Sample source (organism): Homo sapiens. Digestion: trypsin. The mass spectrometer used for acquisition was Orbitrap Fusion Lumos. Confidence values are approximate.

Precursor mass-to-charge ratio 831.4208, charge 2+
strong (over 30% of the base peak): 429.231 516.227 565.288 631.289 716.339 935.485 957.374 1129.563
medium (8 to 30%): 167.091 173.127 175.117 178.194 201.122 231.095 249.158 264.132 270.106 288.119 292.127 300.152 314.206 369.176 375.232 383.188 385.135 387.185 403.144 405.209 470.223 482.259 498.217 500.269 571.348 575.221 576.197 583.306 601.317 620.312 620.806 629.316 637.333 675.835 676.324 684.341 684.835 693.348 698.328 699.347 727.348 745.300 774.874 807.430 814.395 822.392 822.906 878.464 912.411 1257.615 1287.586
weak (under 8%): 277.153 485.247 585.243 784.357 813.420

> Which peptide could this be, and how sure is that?
1. LYQQH(cam)GAGLFDVTR (probable, 90%)

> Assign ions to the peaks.
175.117 [y1]; 249.158 [a2]; 277.153 [b2]; 375.232 [y3]; 405.209 [b3]; 565.288 [y10^2]; 620.312 [y11-18^2]; 620.806 [y11-17^2]; 629.316 [y11^2]; 637.333 [y5]; 684.341 [y12-18^2]; 684.835 [b12-18^2]; 693.348 [y12^2]; 699.347 [a5]; 727.348 [b5]; 774.874 [y13^2]; 784.357 [b6]; 807.430 [y7]; 822.906 [prec-17^2]; 878.464 [y8]; 912.411 [b8]; 935.485 [y9]; 1129.563 [y10]; 1257.615 [y11]; 1287.586 [b11]